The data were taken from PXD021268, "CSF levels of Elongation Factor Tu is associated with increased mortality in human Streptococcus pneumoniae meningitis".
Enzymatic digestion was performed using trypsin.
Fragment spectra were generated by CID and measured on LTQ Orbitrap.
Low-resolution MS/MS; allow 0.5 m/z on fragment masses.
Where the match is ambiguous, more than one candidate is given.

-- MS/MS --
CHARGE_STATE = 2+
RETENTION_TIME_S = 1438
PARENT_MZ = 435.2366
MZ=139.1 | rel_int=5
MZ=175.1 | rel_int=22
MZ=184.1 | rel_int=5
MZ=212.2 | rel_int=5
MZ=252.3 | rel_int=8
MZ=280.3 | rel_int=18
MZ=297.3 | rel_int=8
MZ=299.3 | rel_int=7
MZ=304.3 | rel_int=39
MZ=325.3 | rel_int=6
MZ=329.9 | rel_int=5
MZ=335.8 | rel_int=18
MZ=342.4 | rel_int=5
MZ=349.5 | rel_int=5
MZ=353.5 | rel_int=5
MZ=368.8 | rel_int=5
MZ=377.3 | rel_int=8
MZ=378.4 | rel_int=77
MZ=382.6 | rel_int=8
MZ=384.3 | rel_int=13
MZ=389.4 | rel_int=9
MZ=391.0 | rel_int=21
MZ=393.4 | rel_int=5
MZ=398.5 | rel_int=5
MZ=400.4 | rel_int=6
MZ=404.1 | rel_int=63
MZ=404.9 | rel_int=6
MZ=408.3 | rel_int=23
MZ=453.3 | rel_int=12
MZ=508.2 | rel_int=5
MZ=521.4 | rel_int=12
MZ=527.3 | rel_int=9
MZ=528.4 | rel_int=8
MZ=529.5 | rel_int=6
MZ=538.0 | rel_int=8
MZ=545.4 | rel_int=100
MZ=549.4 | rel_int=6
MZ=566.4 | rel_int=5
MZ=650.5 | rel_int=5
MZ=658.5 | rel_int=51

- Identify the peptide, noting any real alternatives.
  (cam)-GPLQLER (fairly high)

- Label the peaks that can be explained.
    175.1 y(1)
  304.3 y(2)
  545.4 y(4)
  658.5 y(5)
  329.9 y(5)++
  378.4 y(6)++
  212.2 b(2)
  325.3 b(3)
  453.3 b(4)
  566.4 b(5)
  527.3 y(4)-H2O
  549.4 b(5)-NH3
  184.1 a(2)
  297.3 a(3)

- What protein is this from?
  Leucine-rich alpha-2-glycoprotein (LRG1, P02750), residues 210 to 216.

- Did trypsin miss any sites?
  It has none.